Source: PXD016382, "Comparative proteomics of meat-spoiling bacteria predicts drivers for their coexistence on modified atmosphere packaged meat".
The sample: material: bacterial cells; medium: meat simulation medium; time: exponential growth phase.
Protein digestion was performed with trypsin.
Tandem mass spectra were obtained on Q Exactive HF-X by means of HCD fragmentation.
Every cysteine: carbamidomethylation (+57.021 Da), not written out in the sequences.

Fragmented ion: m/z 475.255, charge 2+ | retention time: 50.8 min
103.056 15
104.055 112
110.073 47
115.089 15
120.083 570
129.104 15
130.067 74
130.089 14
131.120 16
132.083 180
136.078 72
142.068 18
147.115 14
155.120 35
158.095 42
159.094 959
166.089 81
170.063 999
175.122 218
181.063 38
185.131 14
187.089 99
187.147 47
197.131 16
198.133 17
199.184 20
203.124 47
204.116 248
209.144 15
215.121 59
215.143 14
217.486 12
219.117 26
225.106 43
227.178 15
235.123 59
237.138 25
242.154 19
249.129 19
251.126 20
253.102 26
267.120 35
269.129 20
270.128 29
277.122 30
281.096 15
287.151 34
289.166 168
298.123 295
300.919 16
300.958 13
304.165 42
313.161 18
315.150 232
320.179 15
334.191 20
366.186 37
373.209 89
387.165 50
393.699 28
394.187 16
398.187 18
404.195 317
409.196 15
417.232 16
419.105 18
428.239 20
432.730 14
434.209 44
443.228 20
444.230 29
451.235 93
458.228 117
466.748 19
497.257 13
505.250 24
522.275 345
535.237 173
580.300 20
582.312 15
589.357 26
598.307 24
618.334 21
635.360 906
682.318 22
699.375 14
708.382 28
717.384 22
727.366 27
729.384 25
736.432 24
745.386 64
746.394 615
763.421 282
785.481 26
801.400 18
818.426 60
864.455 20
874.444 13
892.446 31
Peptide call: WQLAFER (confidence 99%)
Modified residues: none | Chemical formula: C45H64N12O11 | Explained intensity: 54% | Bond coverage: 6 of 6 | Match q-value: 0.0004 | Protein: ABC transporter ATP-binding protein (BTBSAS_140015, A0A1D2LAS6) | Protein positions: 117-123 | Organism: Brochothrix thermosphacta
Fragment matches:
175.12,y1+
304.17,y2+
451.24,y3+
522.28,y4+
635.36,y5+
763.42,y6+
315.15,b2+
428.24,b3+
158.10,y1-NH3+
434.21,y3-NH3+
505.25,y4-NH3+
618.33,y5-NH3+
746.39,y6-NH3+
373.21,y6-H2O++
298.12,b2-NH3+
287.15,a2+
185.13,int LA
219.12,int AF
242.15,int QL
249.13,int FE-CO
277.12,int FE
120.08,immonium F
159.09,immonium W